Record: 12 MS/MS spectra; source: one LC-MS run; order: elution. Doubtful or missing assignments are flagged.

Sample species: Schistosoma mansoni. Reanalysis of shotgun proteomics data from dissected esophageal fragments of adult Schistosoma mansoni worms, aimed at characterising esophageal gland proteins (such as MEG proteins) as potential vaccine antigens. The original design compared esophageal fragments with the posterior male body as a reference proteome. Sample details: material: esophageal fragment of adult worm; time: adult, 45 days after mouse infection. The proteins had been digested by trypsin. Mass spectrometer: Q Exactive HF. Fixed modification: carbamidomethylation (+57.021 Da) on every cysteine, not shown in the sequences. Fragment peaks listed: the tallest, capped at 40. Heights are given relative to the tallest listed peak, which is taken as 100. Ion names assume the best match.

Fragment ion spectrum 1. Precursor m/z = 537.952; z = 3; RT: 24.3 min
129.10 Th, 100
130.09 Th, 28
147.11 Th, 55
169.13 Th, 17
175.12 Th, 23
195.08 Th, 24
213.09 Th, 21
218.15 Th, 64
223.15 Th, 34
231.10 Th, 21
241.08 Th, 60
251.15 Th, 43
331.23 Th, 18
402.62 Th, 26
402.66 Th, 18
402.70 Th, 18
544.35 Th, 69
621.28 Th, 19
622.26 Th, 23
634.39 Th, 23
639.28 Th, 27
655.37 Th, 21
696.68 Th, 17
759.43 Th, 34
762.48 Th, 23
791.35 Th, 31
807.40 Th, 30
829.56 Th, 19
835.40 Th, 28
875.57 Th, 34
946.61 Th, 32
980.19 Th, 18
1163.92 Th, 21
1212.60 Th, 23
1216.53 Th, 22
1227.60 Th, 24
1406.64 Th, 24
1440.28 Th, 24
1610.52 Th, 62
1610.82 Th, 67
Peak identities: 147.11 (y1) | 218.15 (y2) | 331.23 (y3) | 544.35 (y6) | 759.43 (y8) | 129.10 (y1-H2O) | 130.09 (y1-NH3) | 655.37 (y7-NH3) | 241.08 (b2-H2O) | 639.28 (b5-H2O) | 835.40 (b7-H2O) | 231.10 (a2)
Leading candidate: EEQNRPVSQGGVIAK, 90%

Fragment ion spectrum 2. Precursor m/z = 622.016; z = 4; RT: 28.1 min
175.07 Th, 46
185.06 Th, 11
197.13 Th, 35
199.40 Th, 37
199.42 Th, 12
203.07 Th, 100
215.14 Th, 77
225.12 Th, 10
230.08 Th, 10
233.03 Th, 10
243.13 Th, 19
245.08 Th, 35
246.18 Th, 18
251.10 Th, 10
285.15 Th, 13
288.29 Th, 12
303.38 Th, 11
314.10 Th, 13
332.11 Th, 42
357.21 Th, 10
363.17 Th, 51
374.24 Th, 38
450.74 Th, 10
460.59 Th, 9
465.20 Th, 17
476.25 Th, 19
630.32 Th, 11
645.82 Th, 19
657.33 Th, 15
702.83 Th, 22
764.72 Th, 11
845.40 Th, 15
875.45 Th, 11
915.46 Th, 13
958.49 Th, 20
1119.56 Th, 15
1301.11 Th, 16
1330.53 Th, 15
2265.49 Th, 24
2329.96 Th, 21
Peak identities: 246.18 (y2) | 374.24 (y3) | 875.45 (y7) | 702.83 (y12++) | 203.07 (b2) | 332.11 (b3) | 357.21 (y3-NH3) | 185.06 (b2-H2O) | 314.10 (b3-H2O) | 175.07 (a2)
Leading candidate: SDELEDNDYDNGDKDKEEQVK, 90%

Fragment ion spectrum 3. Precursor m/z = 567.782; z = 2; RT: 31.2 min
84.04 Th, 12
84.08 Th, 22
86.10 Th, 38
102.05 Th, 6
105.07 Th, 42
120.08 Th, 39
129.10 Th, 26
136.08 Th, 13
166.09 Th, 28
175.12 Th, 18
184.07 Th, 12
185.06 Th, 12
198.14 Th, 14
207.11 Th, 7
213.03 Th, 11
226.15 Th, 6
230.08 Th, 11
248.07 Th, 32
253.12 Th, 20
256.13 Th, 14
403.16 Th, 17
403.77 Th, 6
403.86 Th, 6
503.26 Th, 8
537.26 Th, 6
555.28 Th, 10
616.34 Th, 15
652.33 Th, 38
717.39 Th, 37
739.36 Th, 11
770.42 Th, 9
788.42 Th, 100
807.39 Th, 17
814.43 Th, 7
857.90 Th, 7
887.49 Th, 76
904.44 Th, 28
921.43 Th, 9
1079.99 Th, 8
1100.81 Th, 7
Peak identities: 175.12 (y1) | 503.26 (y4) | 616.34 (y5) | 717.39 (y6) | 788.42 (y7) | 887.49 (y8) | 248.07 (b2) | 770.42 (y7-H2O) | 84.04 (imm. E-H2O) | 86.10 (imm. L/I) | 102.05 (imm. E)
Leading candidate: SCVATLEQAR, 99%

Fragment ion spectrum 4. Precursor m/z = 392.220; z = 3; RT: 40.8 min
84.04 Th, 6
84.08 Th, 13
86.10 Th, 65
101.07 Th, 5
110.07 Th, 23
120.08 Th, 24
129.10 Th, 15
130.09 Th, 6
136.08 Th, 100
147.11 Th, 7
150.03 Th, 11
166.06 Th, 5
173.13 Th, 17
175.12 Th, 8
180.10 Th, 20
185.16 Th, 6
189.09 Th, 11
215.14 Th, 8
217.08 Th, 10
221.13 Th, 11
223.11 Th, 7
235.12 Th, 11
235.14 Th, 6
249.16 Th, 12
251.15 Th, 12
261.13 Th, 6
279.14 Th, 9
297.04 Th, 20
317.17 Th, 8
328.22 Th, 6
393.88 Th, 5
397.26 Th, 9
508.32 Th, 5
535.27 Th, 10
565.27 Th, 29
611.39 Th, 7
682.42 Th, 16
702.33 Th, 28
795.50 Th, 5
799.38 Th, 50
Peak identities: 147.11 (y1) | 397.26 (y3) | 611.39 (y5) | 682.42 (y6) | 795.50 (y7) | 129.10 (y1-H2O) | 130.09 (y1-NH3) | 223.11 (a2) | 84.04 (imm. E-H2O) | 84.08 (imm. K-NH3) | 86.10 (imm. L/I) | 110.07 (imm. H) | 136.08 (imm. Y)
Leading candidate: YSELATIHLK, 99%

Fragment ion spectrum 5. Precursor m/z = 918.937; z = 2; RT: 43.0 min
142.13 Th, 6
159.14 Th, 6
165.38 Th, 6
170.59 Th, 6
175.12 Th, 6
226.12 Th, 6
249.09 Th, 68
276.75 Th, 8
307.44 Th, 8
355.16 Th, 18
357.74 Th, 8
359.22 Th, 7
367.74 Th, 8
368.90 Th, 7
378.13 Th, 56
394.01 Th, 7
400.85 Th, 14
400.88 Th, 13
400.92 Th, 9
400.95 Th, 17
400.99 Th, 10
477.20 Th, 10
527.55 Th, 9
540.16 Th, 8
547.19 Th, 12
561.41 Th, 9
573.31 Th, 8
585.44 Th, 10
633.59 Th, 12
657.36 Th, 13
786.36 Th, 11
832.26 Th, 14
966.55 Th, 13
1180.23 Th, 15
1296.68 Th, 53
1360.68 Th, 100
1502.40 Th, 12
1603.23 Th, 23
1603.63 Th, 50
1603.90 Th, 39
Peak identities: 1360.68 (y13) | 249.09 (b2) | 378.13 (b3) | 477.20 (b4) | 657.36 (y7-CH4SO) | 1296.68 (y13-CH4SO) | 355.16 (int. PQE)
Leading candidate: M[+15.9949]TEVPQESVVAVM[+15.9949]AEGK, 60%

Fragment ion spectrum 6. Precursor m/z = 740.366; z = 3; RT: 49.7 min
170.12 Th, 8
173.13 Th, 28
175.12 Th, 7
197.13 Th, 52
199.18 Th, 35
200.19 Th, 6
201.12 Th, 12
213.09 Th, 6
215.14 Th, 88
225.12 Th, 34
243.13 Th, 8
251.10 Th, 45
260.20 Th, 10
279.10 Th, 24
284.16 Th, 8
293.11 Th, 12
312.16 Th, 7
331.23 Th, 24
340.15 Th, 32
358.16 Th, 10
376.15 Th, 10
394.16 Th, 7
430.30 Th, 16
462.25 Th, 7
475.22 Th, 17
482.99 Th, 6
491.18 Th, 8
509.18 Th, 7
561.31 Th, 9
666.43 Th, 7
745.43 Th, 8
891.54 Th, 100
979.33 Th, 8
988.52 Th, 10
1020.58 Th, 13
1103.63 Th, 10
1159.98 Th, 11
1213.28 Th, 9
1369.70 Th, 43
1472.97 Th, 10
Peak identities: 260.20 (y2) | 331.23 (y3) | 430.30 (y4) | 666.43 (y6) | 891.54 (y8) | 1020.58 (y9) | 1369.70 (y12) | 243.13 (b2) | 358.16 (b3) | 225.12 (b2-H2O) | 340.15 (b3-H2O) | 215.14 (a2) | 173.13 (int. TV-CO) | 201.12 (int. TV) | 251.10 (int. DY-CO) | 279.10 (int. DY) | 293.11 (int. YE) | 376.15 (int. YET-H2O) | 394.16 (int. YET) | 462.25 (int. PQHV) | 561.31 (int. PQHVV)
Leading candidate: EIDYETVTTM[+15.9949]EPQHVVAIK, 99%

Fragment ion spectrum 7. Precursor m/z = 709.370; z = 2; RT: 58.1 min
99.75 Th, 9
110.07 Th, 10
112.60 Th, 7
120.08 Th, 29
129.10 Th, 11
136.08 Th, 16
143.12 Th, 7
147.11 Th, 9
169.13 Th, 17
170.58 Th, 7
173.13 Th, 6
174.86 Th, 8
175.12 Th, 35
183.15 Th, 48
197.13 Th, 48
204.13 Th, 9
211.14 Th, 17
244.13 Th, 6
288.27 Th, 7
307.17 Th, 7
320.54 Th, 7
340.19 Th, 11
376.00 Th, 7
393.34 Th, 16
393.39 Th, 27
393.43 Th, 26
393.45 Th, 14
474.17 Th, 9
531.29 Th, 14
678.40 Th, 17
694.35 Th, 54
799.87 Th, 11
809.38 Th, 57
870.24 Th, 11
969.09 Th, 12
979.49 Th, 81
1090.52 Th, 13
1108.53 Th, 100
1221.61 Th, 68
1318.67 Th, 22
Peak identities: 175.12 (y1) | 531.29 (y4) | 694.35 (y5) | 809.38 (y6) | 979.49 (y8) | 1108.53 (y9) | 1221.61 (y10) | 1318.67 (y11) | 197.13 (b2) | 1090.52 (y9-H2O) | 169.13 (a2) | 183.15 (int. PL-CO) | 211.14 (int. PL) | 340.19 (int. PLE) | 136.08 (imm. Y)
Leading candidate: VPLEGLDYIQDR, 99%

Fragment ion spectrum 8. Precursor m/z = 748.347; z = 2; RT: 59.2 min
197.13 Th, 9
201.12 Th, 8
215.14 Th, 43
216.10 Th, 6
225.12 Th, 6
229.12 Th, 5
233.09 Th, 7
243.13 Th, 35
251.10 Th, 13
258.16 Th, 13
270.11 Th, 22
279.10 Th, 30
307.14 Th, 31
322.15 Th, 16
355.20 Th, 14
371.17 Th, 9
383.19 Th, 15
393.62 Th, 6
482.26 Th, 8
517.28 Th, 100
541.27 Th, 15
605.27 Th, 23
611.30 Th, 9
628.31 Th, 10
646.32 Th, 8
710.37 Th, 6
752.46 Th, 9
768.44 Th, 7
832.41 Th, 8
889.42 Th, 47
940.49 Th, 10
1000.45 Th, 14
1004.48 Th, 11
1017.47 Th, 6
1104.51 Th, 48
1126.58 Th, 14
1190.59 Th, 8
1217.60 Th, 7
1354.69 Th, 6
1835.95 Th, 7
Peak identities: 307.14 (y2) | 517.28 (y4) | 646.32 (y5) | 889.42 (y7) | 1017.47 (y8) | 1104.51 (y9) | 1217.60 (y10) | 279.10 (b2) | 628.31 (y5-H2O) | 1000.45 (y8-NH3) | 251.10 (a2) | 201.12 (int. IS) | 216.10 (int. SQ) | 229.12 (int. DI) | 371.17 (int. PLC)
Leading candidate: YDISQGWEPLCK, 99%
Likely co-fragmented peptide: ELVPGDIVEVSVGDKVPADM[+15.9949]R, charge 3, m/z 747.72; its peaks: 243.13 (b2) | 322.15 (y2) | 605.27 (y5) | 611.30 (b6) | 1004.48 (y9) | 1190.59 (y11)

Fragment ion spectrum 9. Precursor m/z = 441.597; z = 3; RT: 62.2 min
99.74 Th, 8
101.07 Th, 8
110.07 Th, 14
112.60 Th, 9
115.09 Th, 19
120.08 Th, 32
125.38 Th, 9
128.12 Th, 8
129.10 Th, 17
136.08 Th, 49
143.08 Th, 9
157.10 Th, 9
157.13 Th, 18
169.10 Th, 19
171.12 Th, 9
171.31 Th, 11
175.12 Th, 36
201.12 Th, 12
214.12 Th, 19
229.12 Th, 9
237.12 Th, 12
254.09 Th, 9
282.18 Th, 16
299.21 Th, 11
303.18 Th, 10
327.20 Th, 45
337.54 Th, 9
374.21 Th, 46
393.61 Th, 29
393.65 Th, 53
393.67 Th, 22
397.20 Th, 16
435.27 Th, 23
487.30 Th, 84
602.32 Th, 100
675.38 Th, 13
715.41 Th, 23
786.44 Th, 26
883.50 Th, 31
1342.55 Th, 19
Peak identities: 175.12 (y1) | 303.18 (y2) | 374.21 (y3) | 487.30 (y4) | 602.32 (y5) | 715.41 (y6) | 786.44 (y7) | 883.50 (y8) | 143.08 (b2) | 214.12 (b3) | 327.20 (b4) | 115.09 (a2) | 299.21 (a4) | 169.10 (int. PA) | 201.12 (int. LD-CO) | 229.12 (int. LD) | 282.18 (int. IPA) | 397.20 (int. PALD) | 101.07 (imm. Q)
Leading candidate: AAAIIPALDLAQR, 99%

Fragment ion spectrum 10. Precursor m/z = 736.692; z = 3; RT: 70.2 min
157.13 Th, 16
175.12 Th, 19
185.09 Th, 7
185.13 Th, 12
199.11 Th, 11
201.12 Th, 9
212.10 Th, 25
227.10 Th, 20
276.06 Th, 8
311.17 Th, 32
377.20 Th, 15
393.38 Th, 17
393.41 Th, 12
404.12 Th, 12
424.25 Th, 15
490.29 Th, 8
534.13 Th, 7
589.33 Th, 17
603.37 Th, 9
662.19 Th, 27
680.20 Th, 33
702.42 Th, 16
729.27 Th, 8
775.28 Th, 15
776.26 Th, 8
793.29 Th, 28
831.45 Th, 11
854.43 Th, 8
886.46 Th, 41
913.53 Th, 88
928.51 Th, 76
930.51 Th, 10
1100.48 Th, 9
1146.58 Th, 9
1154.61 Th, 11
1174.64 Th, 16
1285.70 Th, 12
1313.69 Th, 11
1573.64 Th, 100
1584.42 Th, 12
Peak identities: 377.20 (y3) | 490.29 (y4) | 603.37 (y5) | 913.53 (y8) | 1174.64 (y10) | 680.20 (b5) | 793.29 (b6) | 1285.70 (y11-NH3) | 534.13 (b4-H2O) | 662.19 (b5-H2O) | 775.28 (b6-H2O) | 776.26 (b6-NH3) | 311.17 (int. PNV) | 404.12 (int. CDQ) | 424.25 (int. PNVL)
Leading candidate: EM[+15.9949]CDQIIQFNPNVLITEK, 90%

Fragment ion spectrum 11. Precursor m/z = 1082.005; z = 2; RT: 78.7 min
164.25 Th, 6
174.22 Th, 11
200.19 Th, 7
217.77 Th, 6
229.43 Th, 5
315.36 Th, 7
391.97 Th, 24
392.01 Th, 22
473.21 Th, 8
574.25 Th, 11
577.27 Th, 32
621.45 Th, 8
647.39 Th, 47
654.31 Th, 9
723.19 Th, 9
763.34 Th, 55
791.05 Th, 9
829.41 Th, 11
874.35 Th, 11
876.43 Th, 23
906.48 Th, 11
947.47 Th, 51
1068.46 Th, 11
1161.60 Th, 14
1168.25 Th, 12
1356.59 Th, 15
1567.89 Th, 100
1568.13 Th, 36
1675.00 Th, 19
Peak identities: 577.27 (y6) | 763.34 (y7) | 876.43 (y8) | 947.47 (y9) | 1161.60 (y11) | 473.21 (b4) | 574.25 (b5) | 874.35 (b8)
Leading candidate: [-17.0265]-QVFDTGNEQTIAIWGGSSNR, 90%

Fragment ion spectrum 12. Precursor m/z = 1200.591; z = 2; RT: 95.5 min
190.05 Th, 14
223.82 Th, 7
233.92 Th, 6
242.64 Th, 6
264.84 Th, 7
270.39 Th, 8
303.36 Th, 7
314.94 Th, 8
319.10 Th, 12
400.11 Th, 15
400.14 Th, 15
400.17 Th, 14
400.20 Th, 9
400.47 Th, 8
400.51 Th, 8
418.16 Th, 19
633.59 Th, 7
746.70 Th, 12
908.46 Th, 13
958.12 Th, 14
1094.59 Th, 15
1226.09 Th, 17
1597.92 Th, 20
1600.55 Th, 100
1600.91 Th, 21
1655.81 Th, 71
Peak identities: 1655.81 (y14) | 190.05 (b1) | 319.10 (b2) | 418.16 (b3)
Leading candidate: [+42.0106]-M[+15.9949]EVITIPALSDNYMYVVIDR, 60%